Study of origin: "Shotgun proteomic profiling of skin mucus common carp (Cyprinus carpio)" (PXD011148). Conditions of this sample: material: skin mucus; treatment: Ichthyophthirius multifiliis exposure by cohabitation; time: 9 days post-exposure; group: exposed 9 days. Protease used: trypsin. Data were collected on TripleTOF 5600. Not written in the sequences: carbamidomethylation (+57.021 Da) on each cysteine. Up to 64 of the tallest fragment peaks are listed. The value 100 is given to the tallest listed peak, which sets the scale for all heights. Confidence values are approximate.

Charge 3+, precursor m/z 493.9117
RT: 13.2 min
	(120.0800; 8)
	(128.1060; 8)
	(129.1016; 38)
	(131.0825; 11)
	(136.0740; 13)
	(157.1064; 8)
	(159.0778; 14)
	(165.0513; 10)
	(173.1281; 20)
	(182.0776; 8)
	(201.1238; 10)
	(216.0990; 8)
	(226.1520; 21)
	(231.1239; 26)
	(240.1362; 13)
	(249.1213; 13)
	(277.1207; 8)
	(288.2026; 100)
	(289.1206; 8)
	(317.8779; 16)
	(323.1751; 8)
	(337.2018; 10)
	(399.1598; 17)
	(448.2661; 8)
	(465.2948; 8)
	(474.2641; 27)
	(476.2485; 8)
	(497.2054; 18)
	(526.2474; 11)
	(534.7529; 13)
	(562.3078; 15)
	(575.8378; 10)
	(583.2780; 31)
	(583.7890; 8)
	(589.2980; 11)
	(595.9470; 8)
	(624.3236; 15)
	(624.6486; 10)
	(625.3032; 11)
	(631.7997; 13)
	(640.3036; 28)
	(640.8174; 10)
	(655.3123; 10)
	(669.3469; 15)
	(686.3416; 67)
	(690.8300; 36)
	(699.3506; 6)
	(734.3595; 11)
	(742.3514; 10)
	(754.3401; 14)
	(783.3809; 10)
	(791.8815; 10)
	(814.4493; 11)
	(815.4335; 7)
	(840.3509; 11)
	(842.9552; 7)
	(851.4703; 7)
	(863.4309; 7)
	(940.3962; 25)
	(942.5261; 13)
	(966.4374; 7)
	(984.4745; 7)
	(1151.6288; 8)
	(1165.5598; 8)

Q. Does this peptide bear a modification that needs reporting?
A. Nope.

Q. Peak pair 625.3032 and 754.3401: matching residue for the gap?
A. The step is 129.0369; glutamate (E) has residue mass 129.0426 and matches it.

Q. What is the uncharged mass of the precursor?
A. The m/z less the proton mass (1.00728), all multiplied by 3, is 1478.713 Da.

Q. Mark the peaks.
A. 136.0740 immonium Y, 173.1281 a2, 182.0776 y1, 201.1238 b2, 497.2054 y4, 526.2474 y9-NH3++, 534.7529 y9++, 583.2780 y10++, 625.3032 y5, 631.7997 y11-NH3++, 640.3036 y11++, 640.8174 b12-H2O++, 690.8300 y12++, 754.3401 y6, 940.3962 y8, 1165.5598 y10

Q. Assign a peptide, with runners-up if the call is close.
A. VTNPKGEEKPSMY, 99%

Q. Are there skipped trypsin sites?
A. 1 skipped, after K5.

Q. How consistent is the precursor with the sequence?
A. Referenced to the computed m/z of 493.9098, the error is +3.9 ppm.

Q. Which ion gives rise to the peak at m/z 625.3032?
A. What appears at m/z 625.3032 is y5, namely the last 5 residues (KPSMY), charge 1+.

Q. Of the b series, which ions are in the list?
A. b2.